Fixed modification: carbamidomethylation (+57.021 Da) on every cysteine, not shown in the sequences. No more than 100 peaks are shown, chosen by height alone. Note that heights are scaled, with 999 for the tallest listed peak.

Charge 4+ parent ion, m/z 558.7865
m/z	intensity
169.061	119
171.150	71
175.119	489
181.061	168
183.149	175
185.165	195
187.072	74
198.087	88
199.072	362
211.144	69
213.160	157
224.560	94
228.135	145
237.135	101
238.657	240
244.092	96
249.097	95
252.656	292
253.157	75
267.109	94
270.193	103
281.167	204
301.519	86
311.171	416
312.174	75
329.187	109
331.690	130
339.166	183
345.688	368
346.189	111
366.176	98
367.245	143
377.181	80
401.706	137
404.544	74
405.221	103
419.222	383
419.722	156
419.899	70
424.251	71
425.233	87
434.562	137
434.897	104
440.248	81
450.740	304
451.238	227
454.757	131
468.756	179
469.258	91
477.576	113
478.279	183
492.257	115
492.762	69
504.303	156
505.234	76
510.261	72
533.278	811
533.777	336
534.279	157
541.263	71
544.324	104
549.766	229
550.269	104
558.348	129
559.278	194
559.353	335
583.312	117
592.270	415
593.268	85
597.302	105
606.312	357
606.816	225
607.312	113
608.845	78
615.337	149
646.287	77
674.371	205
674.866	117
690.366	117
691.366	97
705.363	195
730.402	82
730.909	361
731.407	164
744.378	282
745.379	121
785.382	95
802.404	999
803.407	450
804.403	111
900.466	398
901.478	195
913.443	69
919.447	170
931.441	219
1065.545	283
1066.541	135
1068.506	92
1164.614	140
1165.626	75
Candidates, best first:
1) RLPHGEFVEVHEPLSQSDR, probability 99%
Error: +3.8 ppm; Matched intensity: 49%
Labelled peaks: y(1) = 175.119, y(3) = 377.181, y(4) = 505.234, y(5) = 592.270, y(7) = 802.404, y(7)++ = 401.706, y(8) = 931.441, y(9) = 1068.506, b(2) = 270.193, b(3) = 367.245, b(4) = 504.303, b(4)++ = 252.656, b(5)++ = 281.167, b(6) = 690.366, b(6)++ = 345.688, b(7)++ = 419.222, b(8)++ = 468.756, b(9) = 1065.545, b(9)++ = 533.278, b(10) = 1164.614, b(11)+++ = 434.562, b(12)+++ = 477.576, y(7)-NH3 = 785.382, y(8)-H2O = 913.443, GE-H2O internal = 169.061, LP-CO internal = 183.149, GE internal = 187.072, LP internal = 211.144, VH internal = 237.135, HE-H2O internal = 249.097, HE internal = 267.109, EVH internal = 366.176, b(4)++ 13C = 253.157, b(6)++ 13C = 346.189, b(7)++ 13C = 419.722, b(11)+++ 13C = 434.897, b(8)++ 13C = 469.258, b(9)++ 13C = 533.777, b(9)++ 13C2 = 534.279, y(5) 13C = 593.268, b(6) 13C = 691.366, y(7) 13C = 803.407, b(9) 13C = 1066.541, b(10) 13C = 1165.626

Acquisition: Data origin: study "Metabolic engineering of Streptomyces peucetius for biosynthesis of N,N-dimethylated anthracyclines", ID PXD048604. The sample was prepared from Streptomyces peucetius subsp. caesius. Proteolytic enzyme: trypsin. Fragmentation was carried out by HCD, with Q Exactive HF as the instrument.